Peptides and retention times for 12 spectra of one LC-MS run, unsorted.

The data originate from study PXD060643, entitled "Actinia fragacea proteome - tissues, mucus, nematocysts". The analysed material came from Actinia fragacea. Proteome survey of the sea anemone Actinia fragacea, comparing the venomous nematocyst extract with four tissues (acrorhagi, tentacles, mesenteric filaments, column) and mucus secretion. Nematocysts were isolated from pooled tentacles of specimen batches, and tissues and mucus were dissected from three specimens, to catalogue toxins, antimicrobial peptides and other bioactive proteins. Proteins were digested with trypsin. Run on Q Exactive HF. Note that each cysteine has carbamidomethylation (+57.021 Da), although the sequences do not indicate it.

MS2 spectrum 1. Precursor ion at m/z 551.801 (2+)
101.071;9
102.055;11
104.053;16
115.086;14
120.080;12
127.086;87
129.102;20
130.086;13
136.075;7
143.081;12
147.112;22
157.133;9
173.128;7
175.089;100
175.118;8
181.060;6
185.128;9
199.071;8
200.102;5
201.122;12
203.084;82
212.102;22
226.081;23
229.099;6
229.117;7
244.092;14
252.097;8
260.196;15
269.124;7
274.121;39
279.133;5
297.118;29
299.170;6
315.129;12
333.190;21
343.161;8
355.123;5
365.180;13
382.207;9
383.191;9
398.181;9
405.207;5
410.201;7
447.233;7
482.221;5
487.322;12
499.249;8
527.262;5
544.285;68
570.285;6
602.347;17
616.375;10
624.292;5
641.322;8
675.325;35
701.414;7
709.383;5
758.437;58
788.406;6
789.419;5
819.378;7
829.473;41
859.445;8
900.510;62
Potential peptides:
1. AMAAGVDNLLK: 0.99
Matched peaks: a2+ (175.09), b2+ (203.08), y9+ (900.51), y7+ (758.44), y8+ (829.47), b3+ (274.12), y1+ (147.11), y1-H2O+ (129.10), y5+ (602.35), M immonium (104.05), y2+ (260.20), internal-AA-CO (115.09), y1-NH3+ (130.09), internal-AA (143.08), y4+ (487.32), internal-DNL (343.16), y6+ (701.41), internal-AAGV (299.17), internal-AAG (200.10)
Elution time: 42.9 minutes

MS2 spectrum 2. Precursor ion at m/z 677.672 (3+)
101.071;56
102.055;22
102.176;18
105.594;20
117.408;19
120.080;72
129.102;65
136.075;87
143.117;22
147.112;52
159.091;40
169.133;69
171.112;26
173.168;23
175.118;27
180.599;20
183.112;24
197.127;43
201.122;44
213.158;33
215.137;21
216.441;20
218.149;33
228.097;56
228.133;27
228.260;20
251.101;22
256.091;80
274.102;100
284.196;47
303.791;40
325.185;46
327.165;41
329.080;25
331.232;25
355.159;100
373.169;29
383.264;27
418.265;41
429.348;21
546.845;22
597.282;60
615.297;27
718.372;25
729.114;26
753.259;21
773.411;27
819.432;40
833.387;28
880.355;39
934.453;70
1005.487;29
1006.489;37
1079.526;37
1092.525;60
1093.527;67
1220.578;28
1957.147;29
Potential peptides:
1. DGTVIEPVQSADTNWSIAK: 0.99
Matched peaks: b4-H2O+ (355.16), b3+ (274.10), b3-H2O+ (256.09), y8+ (934.45), y10+ M+1 (1093.53), y1-H2O+ (129.10), b6-H2O+ (597.28), y10+ (1092.53), Q immonium (101.07), y1+ (147.11), internal-PVQ (325.19), y2-NH3+ (201.12), y4+ (418.27), W immonium (159.09), y7+ (819.43), b11-H2O+ (1079.53), y2+ (218.15), b4+ (373.17), y9+ (1005.49), y11+ (1220.58), b6+ (615.30), y6+ (718.37), y3+ (331.23), E immonium (102.06)
Elution time: 57.6 minutes

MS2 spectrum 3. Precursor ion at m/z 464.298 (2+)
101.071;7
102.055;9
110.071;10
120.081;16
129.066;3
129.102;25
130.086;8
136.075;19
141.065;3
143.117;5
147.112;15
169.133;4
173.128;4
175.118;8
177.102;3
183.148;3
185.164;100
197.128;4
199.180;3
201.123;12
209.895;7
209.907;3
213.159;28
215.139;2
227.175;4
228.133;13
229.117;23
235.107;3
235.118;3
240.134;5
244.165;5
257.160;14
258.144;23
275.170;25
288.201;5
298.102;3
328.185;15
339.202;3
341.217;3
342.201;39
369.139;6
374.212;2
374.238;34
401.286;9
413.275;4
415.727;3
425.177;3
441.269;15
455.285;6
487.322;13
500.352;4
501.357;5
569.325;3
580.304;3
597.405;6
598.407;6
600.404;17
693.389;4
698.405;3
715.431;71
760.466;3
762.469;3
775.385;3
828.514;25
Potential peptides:
1. VLDLIVQK: 0.99
Matched peaks: a2+ (185.16), y6+ (715.43), internal-LDL (342.20), y3+ (374.24), b2+ (213.16), y1-H2O+ (129.10), y7+ (828.51), y2+ (275.17), internal-LD (229.12), y2-NH3+ (258.14), y5+ (600.40), b4+ (441.27), y1+ (147.11), b3+ (328.19), y2-H2O+ (257.16), y4+ (487.32), internal-VQ (228.13), internal-LD-CO (201.12), y1-NH3+ (130.09), Q immonium (101.07), internal-LDLI (455.29), y4++ (244.17), a4+ (413.28), internal-LI (227.18), internal-LI-CO (199.18), y6-NH3+ (698.41), internal-IVQ (341.22)
Elution time: 41.7 minutes

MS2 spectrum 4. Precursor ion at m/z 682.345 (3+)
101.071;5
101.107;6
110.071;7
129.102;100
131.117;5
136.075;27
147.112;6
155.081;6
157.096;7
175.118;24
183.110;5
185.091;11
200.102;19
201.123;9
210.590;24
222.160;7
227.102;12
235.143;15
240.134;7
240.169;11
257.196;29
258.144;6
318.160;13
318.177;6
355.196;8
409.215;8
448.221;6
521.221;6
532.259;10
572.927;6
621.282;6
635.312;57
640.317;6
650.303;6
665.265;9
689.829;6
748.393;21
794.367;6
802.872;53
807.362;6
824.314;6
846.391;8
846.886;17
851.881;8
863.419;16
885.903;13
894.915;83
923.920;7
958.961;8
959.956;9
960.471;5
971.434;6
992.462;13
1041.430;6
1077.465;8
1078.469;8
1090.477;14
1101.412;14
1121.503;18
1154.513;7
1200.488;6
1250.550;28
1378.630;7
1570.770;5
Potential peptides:
1. KKPSPEKEEEDLPEYAR: 0.99
Matched peaks: b2++ (129.10), y15++ (894.92), y5+ (635.31), y13++ (802.87), b2+ (257.20), y10+ (1250.55), Y immonium (136.08), y1+ (175.12), y6+ (748.39), y9+ (1121.50), y7+ (863.42), y15-H2O++ (885.90), y8+ (992.46), y5++ (318.16), internal-PE (227.10), internal-PS (185.09), b2-NH3+ (240.17), internal-PEK (355.20), y14++ (846.39), y16++ (958.96), y3+ (409.22), y11+ (1378.63), internal-EK-H2O (240.13), internal-PS-CO (157.10), y11++ (689.83), a1+ (101.11), b11-H2O++ (640.32), internal-EK (258.14), y13-NH3++ (794.37)
Elution time: 18.8 minutes

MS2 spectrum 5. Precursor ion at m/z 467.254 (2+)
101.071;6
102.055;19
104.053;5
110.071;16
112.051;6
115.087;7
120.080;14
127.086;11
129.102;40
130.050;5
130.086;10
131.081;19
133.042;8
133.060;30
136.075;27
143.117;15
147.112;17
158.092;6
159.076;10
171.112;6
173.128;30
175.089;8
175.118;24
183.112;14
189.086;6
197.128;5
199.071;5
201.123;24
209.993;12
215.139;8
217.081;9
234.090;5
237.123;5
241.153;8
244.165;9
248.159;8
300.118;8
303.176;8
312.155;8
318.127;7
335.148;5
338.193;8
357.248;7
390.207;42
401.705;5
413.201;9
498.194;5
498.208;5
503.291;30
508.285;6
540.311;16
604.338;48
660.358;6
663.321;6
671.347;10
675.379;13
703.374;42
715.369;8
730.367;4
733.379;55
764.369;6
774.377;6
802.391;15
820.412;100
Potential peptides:
1. ISETLSAGR: 0.99
Matched peaks: y8+ (820.41), y7+ (733.38), y6+ (604.34), y4+ (390.21), y5+ (503.29), a2+ (173.13), y1+ (175.12), b2+ (201.12), E immonium (102.06), internal-SA-CO (131.08), b2-H2O+ (183.11), internal-SA (159.08), internal-SE (217.08), b4-H2O+ (413.20), y7-H2O+ (715.37), y3+ (303.18), internal-TL (215.14), b3-H2O+ (312.16), internal-SET-H2O (300.12), internal-SET (318.13), y1-NH3+ (158.09), internal-SE-CO (189.09), internal-TL-H2O (197.13), internal-SE-H2O (199.07), y8-H2O++ (401.71)
Elution time: 18.7 minutes

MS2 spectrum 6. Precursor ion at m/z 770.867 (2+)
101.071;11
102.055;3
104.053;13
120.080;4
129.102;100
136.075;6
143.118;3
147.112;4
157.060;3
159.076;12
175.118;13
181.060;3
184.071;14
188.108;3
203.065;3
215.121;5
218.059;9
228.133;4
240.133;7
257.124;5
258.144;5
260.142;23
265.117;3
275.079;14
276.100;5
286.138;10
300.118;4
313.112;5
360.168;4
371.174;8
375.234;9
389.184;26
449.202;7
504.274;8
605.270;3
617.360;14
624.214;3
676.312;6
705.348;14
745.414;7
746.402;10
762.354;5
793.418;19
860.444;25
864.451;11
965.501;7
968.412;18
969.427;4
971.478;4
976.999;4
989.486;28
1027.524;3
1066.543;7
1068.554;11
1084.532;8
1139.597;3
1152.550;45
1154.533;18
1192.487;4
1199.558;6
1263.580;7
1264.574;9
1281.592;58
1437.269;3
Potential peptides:
1. MKEYENEIESLR: 0.99
Matched peaks: y10+ (1281.59), y9+ (1152.55), y8+ (989.49), b3+ (389.18), y7+ (860.44), b2+ (260.14), y11++ (705.35), y5+ (617.36), y1+ (175.12), M immonium (104.05), y6+ (746.40), y3+ (375.23), y10-NH3+ (1264.57), y4+ (504.27), b3-H2O+ (371.17), y10-H2O+ (1263.58), internal-KE-H2O (240.13), Y immonium (136.08), internal-KE (258.14), parent-NH3++ (762.35), y8-H2O+ (971.48), E immonium (102.06)
Elution time: 35.0 minutes

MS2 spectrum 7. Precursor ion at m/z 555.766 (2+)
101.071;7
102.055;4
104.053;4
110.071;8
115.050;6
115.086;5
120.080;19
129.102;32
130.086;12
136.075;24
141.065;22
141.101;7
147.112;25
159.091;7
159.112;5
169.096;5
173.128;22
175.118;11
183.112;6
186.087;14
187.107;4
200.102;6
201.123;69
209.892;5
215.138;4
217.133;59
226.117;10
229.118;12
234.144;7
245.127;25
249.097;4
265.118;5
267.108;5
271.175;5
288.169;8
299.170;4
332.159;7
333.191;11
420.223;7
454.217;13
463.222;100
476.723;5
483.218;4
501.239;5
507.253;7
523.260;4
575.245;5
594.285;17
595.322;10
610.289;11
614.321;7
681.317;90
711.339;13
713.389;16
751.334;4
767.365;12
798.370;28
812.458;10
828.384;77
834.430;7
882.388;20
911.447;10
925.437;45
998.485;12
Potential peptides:
1. GGAPFSSSSWK: 0.99
Matched peaks: y8++ (463.22), y6+ (681.32), y7+ (828.38), internal-PF-CO (217.13), y8+ (925.44), y1-H2O+ (129.10), internal-PF (245.13), y1+ (147.11), F immonium (120.08), y5+ (594.29), b3+ (186.09), y8-H2O++ (454.22), y1-NH3+ (130.09), y2+ (333.19), internal-GAP (226.12), internal-AP-CO (141.10), y6-H2O++ (332.16), y3+ (420.22), y4+ (507.25), W immonium (159.09), b2+ (115.05), internal-AP (169.10)
Elution time: 33.4 minutes

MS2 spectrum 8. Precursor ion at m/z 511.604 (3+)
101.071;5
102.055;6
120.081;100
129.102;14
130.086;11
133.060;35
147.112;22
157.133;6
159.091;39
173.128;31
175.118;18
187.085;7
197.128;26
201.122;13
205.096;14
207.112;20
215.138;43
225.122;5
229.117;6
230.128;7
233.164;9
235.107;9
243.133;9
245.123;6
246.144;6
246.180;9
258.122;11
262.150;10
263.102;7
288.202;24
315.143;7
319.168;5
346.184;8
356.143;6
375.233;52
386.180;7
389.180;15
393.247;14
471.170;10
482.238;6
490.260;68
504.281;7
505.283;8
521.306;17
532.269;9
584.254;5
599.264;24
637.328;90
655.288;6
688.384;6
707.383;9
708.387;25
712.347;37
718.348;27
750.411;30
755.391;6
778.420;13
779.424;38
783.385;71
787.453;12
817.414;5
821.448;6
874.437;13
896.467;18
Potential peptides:
1. KPEEDLALFDLSR: 0.99
Matched peaks: F immonium (120.08), y5+ (637.33), b7+ (783.39), y4+ (490.26), y3+ (375.23), b6+ (712.35), internal-LS-CO (173.13), y6+ (750.41), b5+ (599.26), b8+ (896.47), y1+ (175.12), internal-LS (201.12), internal-PEED (471.17), y2+ (262.15), internal-FD-CO (235.11), internal-FD (263.10), E immonium (102.06), y7+ (821.45), internal-DL (229.12), y2-NH3+ (245.12), internal-PEEDLA (655.29), internal-PEE (356.14), a7+ (755.39), internal-PEEDL (584.25), y5++ (319.17)
Elution time: 52.4 minutes

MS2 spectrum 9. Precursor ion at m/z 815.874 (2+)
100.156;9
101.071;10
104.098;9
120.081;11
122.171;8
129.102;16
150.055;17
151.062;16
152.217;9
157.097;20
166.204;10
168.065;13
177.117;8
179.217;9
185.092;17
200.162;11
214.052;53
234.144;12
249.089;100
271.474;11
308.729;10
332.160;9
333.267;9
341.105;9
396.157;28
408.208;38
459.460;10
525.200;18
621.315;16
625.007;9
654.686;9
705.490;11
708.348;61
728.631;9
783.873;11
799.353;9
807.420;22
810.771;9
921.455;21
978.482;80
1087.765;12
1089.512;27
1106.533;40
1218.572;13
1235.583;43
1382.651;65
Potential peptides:
1. TM[+15.9949]FEQGNVSNVSSSK: 0.99
Matched peaks: b2+ (249.09), y10+ (978.48), y13+ (1382.65), y7+ (708.35), y12+ (1235.58), y11+ (1106.53), y4+ (408.21), b3+ (396.16), y11-NH3+ (1089.51), y8+ (807.42), y9+ (921.46), b4+ (525.20), b2-CH4SO+ (185.09), y6+ (621.32), y1-H2O+ (129.10), y2+ (234.14), parent-CH4SO++ (783.87), F immonium (120.08), Q immonium (101.07), b3-CH4SO+ (332.16)
Elution time: 22.1 minutes

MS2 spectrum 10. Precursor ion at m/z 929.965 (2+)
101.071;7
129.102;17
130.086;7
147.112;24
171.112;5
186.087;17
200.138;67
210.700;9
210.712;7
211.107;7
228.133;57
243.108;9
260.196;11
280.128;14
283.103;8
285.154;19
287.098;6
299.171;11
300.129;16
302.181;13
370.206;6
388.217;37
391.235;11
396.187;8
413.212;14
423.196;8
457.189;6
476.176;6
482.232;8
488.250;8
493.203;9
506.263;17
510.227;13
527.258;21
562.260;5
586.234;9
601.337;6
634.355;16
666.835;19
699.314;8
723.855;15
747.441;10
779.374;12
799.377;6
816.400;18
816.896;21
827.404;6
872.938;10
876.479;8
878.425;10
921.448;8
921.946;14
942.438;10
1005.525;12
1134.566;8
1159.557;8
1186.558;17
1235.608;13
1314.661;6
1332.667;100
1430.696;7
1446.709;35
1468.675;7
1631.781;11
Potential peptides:
1. NLGQNPTEEEIKDMIK: 0.99
Matched peaks: y11+ (1332.67), a2+ (200.14), b2+ (228.13), y12+ (1446.71), y1+ (147.11), y14++ M+1 (816.90), b5+ (527.26), b3+ (285.15), y11++ (666.84), y14++ (816.40), y1-H2O+ (129.10), y4+ (506.26), internal-GQ (186.09), internal-GQN (300.13), y5+ (634.36), y12++ (723.86), b4+ (413.21), parent-NH3++ M+1 (921.95), b5-NH3+ (510.23), y10+ (1235.61), y8+ (1005.53), y13-NH3++ (779.37), y14+ (1631.78), y2+ (260.20), y3+ (391.24), internal-LGQ (299.17), y15++ (872.94), y6+ (747.44), internal-PTEEE (586.23), internal-QN (243.11), b4-NH3+ (396.19), parent-NH3++ (921.45), y7+ (876.48), y9+ (1134.57), internal-PTEEEI (699.31), y4-H2O+ (488.25), b2-NH3+ (211.11), y1-NH3+ (130.09), Q immonium (101.07), b13+ (1468.68), y11-H2O+ (1314.66), internal-PTEE (457.19), internal-LG (171.11)
Elution time: 48.1 minutes

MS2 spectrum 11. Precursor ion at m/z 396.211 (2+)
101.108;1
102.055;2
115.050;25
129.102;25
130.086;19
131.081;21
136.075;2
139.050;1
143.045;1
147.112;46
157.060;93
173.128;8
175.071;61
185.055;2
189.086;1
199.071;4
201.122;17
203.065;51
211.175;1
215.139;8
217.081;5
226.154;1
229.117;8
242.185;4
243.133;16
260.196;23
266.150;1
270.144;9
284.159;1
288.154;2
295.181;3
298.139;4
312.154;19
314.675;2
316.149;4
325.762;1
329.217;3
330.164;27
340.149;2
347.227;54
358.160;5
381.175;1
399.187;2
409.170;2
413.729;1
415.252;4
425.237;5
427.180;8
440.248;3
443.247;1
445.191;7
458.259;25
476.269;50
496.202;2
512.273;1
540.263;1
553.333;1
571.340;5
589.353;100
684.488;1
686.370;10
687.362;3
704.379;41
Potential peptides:
1. SDLESLK: 0.99
Matched peaks: y5+ (589.35), a2+ (175.07), y3+ (347.23), b2+ (203.07), y4+ (476.27), y1+ (147.11), y6+ (704.38), internal-LES (330.16), y1-H2O+ (129.10), y4-H2O+ (458.26), y2+ (260.20), internal-LES-H2O (312.15), y1-NH3+ (130.09), internal-SL (201.12), internal-LE (243.13), y6-H2O+ (686.37), internal-SL-CO (173.13), b4-H2O+ (427.18), internal-DL (229.12), internal-LE-CO (215.14), b4+ (445.19), y5-H2O+ (571.34), internal-ES (217.08), internal-DLE (358.16), b3-H2O+ (298.14), b3+ (316.15), y2-H2O+ (242.19), internal-ES-H2O (199.07), y5++ (295.18), y3-H2O+ (329.22), b2-H2O+ (185.06), E immonium (102.06), internal-DLE-H2O (340.15), a3+ (288.15), internal-ES-CO (189.09), internal-LESL (443.25), K immonium (101.11)
Elution time: 20.1 minutes

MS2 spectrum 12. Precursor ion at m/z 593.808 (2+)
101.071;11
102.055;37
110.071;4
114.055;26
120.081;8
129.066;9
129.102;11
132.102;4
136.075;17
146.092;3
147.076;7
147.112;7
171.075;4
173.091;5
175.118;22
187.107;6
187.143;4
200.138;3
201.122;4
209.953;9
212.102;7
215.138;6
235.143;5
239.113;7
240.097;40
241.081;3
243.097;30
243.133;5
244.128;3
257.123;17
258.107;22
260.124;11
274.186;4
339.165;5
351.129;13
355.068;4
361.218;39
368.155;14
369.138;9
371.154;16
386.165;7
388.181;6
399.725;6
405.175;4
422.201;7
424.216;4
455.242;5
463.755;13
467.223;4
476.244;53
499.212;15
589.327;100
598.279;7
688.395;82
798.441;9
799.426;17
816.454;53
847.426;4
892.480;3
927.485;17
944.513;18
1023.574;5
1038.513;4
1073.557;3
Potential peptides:
1. [+42.0106]-AEQQVIDSVR: 0.99
Matched peaks: y5+ (589.33), y6+ (688.40), y7+ (816.45), y4+ (476.24), internal-EQ-H2O (240.10), y3+ (361.22), E immonium (102.06), b2+ (243.10), b1+ (114.06), y1+ (175.12), internal-EQ (258.11), y8+ (944.51), y8-NH3+ (927.49), y7-NH3+ (799.43), internal-QQ (257.12), b3+ (371.15), b4+ (499.21), internal-EQQ-H2O (368.16), y8-H2O++ (463.76), Q immonium (101.07), y7-H2O+ (798.44), internal-EQQ (386.17), b5+ (598.28), internal-SV (187.11), y7-H2O++ (399.73), y2+ (274.19), y9+ (1073.56)
Elution time: 47.7 minutes